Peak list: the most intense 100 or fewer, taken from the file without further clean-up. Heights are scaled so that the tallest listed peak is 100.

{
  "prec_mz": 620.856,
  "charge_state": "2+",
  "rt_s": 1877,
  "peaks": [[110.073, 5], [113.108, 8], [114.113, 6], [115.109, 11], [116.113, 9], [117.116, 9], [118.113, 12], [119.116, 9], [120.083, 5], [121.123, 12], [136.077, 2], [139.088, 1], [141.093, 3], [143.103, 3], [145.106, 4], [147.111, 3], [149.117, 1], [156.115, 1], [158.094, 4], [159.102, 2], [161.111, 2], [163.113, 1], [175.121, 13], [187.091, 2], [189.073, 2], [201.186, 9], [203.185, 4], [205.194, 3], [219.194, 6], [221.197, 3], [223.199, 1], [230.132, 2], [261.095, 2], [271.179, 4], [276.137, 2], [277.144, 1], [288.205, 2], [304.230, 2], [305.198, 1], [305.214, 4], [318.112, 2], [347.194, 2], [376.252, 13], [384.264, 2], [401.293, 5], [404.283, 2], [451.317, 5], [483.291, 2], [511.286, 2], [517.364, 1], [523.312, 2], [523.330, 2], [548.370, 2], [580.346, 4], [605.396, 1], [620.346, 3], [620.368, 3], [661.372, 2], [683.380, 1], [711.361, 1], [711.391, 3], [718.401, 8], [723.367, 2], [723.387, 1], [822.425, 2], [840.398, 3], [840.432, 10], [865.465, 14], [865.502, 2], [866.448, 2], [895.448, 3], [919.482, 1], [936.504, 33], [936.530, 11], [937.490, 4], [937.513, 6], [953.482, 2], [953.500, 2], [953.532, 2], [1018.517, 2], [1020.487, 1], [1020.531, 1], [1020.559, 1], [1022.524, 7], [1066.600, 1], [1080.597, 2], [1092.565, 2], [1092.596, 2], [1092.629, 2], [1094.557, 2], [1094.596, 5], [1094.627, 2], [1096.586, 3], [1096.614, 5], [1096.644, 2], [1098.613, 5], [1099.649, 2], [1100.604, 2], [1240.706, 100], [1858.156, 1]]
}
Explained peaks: tag reporter at 113.108, tag reporter at 114.113, tag reporter at 115.109, tag reporter at 116.113, tag reporter at 117.116, tag reporter at 118.113, tag reporter at 119.116, y1-NH3 at 158.094, y1 at 175.121, y2-NH3 at 271.179, y2 at 288.205, whole tag at 305.214, GME internal at 318.112, b1 at 376.252, y3-NH3 at 384.264, y3 at 401.293, b2 at 523.312, b3 at 580.346, y5 at 661.372, b4 at 711.391, y6 at 718.401, b5-H2O at 822.425, b5 at 840.432, y7 at 865.465, b6 at 953.500, b7 at 1066.600, precursor at 1240.706
Proposed sequence: [iTRAQ8plex]-AFGMELLR (very strong, 99%)
PTMs: an iTRAQ 8-plex tag on the N-terminus
Elemental formula: C49[13C]7H93N14[15N]O14S
Monoisotopic mass: 1239.6952 Da
Explained intensity: 53%
Bond coverage: 7 of 7
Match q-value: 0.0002
Precursor neutral mass: 1239.697 Da
Order taken from the database: none

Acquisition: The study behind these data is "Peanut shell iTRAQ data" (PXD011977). Species: Arachis hypogaea. Recorded for this sample: run type: fraction series; material: shell; extract: high-pH reversed-phase peptide fraction; itraq channels: mixed treatment conditions. The sample was digested using trypsin. The instrument in this experiment was TripleTOF 5600.